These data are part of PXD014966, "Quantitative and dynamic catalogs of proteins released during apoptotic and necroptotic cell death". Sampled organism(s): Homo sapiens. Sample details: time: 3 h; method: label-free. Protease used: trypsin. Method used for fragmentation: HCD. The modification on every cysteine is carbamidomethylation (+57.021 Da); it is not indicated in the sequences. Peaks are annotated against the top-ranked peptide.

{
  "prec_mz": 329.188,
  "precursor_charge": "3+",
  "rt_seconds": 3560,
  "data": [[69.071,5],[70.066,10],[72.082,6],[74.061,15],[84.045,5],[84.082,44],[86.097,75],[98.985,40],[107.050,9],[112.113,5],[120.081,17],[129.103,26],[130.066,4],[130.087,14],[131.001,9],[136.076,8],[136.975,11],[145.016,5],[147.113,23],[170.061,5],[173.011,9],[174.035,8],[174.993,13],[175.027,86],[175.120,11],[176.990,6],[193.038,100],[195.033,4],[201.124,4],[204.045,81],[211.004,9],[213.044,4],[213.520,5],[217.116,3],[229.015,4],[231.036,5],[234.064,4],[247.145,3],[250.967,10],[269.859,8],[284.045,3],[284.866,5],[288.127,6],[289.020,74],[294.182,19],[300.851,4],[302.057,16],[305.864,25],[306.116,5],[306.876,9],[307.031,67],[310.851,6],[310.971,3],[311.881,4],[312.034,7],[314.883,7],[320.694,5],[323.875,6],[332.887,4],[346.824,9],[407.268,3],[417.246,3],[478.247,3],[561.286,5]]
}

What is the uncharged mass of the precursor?
Taking the proton mass 1.00728 off the m/z and then multiplying by 3 gives 984.542 Da.

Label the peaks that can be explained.
86.097 -> imm L/I; 84.082 -> imm K-NH3; 129.103 -> y1-H2O; 147.113 -> y1; 294.182 -> y2; 120.081 -> imm F; 74.061 -> y1²⁺; 130.087 -> y1-NH3; 136.076 -> imm Y; 561.286 -> b4-H2O; 478.247 -> b3; 407.268 -> y3

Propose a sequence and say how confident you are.
KWYTIFK
Confidence in the match: 0.95
Runners-up: n/a